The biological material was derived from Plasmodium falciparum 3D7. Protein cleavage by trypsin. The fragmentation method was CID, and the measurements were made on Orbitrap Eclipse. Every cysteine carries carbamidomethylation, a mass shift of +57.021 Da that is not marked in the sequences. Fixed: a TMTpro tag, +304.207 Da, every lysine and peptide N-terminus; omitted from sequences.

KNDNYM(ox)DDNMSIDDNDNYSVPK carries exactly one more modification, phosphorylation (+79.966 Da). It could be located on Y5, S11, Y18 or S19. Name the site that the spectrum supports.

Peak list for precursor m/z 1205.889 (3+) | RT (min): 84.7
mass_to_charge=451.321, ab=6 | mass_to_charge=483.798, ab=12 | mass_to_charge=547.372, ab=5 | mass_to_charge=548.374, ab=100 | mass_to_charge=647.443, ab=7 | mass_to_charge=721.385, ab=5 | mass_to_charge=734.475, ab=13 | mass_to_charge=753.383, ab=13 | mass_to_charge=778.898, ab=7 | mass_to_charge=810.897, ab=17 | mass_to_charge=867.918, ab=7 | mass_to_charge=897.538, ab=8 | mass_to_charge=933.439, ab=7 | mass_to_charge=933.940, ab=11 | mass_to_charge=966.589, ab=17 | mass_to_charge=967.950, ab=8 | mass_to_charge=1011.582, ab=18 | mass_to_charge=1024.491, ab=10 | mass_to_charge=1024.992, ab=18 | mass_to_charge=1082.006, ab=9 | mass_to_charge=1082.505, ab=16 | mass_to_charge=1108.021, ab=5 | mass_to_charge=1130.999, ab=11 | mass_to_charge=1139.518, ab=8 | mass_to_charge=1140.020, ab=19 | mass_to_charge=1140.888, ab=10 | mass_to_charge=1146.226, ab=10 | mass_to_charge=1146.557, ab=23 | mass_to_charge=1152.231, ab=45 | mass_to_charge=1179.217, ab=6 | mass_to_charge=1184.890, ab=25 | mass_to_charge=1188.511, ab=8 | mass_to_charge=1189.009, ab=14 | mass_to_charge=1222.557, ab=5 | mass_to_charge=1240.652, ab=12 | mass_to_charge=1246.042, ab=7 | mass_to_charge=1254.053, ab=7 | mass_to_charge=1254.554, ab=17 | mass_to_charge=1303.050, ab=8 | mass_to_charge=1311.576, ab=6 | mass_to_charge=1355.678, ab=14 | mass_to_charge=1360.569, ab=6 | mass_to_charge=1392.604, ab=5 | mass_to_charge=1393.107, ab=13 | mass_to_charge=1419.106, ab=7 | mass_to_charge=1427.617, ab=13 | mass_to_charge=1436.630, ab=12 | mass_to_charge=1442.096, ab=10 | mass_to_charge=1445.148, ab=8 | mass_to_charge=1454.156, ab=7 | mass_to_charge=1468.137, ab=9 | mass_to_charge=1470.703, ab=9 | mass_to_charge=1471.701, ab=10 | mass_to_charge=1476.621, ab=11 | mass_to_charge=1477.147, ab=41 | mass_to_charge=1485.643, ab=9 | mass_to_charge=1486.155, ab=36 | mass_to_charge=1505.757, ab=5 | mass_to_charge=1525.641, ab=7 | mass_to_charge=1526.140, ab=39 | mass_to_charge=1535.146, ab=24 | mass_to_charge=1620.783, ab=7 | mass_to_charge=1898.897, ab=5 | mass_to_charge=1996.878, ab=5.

The observation of b7++ at 753.383, b8++ at 810.897 and b10++ at 933.439 is consistent with S11 and inconsistent with Y5. Judged by y6 at 1011.582, y8 at 1240.652 and y9 at 1355.678, the fit is to S11 and not to Y18. Placement on S11 fits y4 at 734.475, y6 at 1011.582 and y9 at 1355.678; placement on S19 does not. S11 carries the modification: KNDNYM(ox)DDNMS(ph)IDDNDNYSVPK.

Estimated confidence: 0.99
Peaks accounted for: 451.321: y1 | 548.374: y2 | 647.443: y3 | 734.475: y4 | 897.538: y5 | 1011.582: y6 | 1240.652: y8 | 1355.678: y9 | 1470.703: y10 | 966.589: b3 | 483.798: b3++ | 1505.757: b7 | 753.383: b7++ | 1620.783: b8 | 810.897: b8++ | 867.918: b9++ | 933.439: b10++ | 1130.999: b13++ | 1188.511: b14++ | 1303.050: b16++ | 967.950: b11-H3PO4++ | 1024.491: b12-H3PO4++ | 1082.006: b13-H3PO4++ | 1139.518: b14-H3PO4++ | 1254.053: b16-H3PO4++ | 1392.604: b18-H3PO4++ | 1525.641: b20-H2O++ | 1526.140: b20-NH3++ | 933.940: b10++ iso1 | 1024.992: b12-H3PO4++ iso1 | 1082.505: b13-H3PO4++ iso1 | 1140.020: b14-H3PO4++ iso1 | 1189.009: b14++ iso1 | 1254.554: b16-H3PO4++ iso1 | 1393.107: b18-H3PO4++ iso1 | 1471.701: y10 iso1